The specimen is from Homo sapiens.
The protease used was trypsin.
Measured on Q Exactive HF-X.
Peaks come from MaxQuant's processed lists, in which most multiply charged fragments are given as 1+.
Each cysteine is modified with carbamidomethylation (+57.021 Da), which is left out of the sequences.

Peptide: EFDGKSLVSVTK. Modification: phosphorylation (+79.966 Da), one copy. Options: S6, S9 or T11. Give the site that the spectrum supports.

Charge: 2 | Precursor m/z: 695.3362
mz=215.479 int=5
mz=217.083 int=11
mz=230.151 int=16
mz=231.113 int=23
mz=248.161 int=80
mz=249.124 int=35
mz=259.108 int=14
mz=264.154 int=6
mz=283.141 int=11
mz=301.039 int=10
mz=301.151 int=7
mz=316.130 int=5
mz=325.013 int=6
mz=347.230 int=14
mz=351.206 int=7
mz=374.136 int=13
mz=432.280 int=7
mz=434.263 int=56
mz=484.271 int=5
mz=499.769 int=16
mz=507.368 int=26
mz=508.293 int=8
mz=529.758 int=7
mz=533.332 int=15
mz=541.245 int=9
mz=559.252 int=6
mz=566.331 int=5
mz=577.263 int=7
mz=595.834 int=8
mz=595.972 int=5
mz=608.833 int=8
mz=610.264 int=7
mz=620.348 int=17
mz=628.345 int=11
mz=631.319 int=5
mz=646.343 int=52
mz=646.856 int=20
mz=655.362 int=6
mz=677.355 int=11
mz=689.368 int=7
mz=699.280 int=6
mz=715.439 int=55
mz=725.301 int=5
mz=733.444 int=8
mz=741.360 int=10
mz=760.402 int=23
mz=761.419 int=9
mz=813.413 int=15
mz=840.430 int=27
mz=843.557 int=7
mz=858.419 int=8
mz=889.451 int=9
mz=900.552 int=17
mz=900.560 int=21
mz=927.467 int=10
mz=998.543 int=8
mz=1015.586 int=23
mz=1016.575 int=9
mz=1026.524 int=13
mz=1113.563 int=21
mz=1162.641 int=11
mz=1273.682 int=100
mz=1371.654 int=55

A fit to y4 at 434.263 and y5 at 533.332 is obtained with S6 and not with S9. y2 at 248.161, y4 at 434.263 and y5 at 533.332 can be matched with the modification on S6, but not with it on T11. Assigned site S6: EFDGKS(ph)LVSVTK.

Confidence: very high
Identified fragments:
- y2-18, 230.151
- y2, 248.161
- a2, 249.124
- b2-18, 259.108
- DGK internal, 301.151
- y3, 347.230
- b3-18, 374.136
- y4, 434.263
- y9(2+), 499.769
- y10-98(2+), 508.293
- y5, 533.332
- b5-18, 559.252
- b5, 577.263
- y7-98, 715.439
- y7, 813.413
- y9-98, 900.552
- y10-98, 1015.586
- y10, 1113.563
- y11-98, 1162.641